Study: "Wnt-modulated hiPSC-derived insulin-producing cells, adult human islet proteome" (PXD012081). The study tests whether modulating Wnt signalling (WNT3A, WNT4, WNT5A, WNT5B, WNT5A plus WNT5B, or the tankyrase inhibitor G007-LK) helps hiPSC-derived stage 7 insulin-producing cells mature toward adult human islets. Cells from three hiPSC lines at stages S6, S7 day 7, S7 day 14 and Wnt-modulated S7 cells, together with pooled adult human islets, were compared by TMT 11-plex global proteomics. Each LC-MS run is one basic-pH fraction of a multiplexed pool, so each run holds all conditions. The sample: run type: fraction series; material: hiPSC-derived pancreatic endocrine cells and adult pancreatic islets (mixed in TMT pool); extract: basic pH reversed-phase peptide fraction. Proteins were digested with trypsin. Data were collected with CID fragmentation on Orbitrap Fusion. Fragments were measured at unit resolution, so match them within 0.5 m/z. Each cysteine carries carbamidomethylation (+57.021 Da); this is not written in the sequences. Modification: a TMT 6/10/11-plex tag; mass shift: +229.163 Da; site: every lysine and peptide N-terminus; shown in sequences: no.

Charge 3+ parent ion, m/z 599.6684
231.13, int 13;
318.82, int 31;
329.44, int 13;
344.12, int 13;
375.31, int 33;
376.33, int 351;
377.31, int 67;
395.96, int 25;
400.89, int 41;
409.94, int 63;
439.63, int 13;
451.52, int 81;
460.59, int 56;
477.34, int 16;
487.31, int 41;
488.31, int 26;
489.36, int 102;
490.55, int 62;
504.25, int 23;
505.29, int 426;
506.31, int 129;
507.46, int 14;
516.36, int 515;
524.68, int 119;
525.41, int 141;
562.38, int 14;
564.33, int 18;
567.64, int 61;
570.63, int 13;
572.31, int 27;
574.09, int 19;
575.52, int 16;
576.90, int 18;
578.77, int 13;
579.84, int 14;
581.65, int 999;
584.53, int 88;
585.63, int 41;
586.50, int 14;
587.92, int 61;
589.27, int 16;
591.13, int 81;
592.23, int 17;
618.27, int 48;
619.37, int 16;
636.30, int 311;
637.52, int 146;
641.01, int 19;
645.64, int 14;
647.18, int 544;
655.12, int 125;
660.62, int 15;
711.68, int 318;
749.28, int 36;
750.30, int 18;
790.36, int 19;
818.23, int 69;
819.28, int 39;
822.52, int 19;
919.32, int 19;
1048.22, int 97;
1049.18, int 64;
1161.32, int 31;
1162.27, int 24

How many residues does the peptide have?
It has 11 residues.

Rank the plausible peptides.
LQM[+15.9949]SITEIMEK - 99%

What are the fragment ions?
581.65 (b8^2+), 647.18 (b9^2+), 505.29 (y2), 376.33 (y1), 711.68 (b10^2+), 636.30 (y3), 506.31 (y2 M+1), 655.12 (y9-H2O^2+ or y9-NH3^2+), 524.68 (b7^2+), 1048.22 (b7), 451.52 (b6-H2O^2+), 818.23 (b5), 377.31 (y1 M+1), 1049.18 (b7 M+1), 409.94 (b5^2+), 400.89 (b5-H2O^2+), 487.31 (y2-H2O), 819.28 (b5 M+1), 749.28 (y4), 375.31 (y4^2+), 318.82 (y3^2+), 572.31 (b8-H2O^2+), 750.30 (y4 M+1)

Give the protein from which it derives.
Laminin subunit alpha-1 (LAMA1, P25391), residues 1664 to 1674.

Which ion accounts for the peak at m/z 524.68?
Peak at m/z 524.68, assigned b7^2+: the first 7 residues (LQMSITE), charge 2+.

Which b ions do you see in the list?
b5, b7, b8, b9 and b10.